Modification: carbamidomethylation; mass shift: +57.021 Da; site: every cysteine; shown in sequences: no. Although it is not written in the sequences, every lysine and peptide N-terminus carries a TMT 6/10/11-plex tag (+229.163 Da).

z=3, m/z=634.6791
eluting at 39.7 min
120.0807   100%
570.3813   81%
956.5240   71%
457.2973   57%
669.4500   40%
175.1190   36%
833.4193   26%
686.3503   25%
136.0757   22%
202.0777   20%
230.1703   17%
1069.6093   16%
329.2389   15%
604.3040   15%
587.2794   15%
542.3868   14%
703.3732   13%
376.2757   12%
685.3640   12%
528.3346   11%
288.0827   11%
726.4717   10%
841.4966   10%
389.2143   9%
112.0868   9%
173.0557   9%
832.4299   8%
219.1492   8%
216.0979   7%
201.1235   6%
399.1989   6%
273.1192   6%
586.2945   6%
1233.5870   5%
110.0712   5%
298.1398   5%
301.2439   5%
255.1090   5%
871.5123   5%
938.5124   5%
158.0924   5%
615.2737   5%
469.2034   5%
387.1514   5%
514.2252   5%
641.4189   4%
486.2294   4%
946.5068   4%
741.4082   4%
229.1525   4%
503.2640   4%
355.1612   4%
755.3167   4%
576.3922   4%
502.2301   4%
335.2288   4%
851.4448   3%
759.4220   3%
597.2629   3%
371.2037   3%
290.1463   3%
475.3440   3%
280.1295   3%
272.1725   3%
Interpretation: no confident match
Measured neutral mass: 1901.015 Da

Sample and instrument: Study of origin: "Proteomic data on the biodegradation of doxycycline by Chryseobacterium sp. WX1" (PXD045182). Species sampled: Chryseobacterium sp. P567. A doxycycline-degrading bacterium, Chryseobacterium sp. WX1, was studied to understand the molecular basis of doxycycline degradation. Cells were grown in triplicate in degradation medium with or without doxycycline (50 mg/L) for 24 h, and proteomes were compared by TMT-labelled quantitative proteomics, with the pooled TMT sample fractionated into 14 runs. Recorded for this sample: strain: WX1; material: cells; time: 24 h; medium: doxycycline degradation medium. The peptides come from proteins digested with trypsin. For these measurements the instrument was Orbitrap Exploris 480 and fragmentation was done by HCD.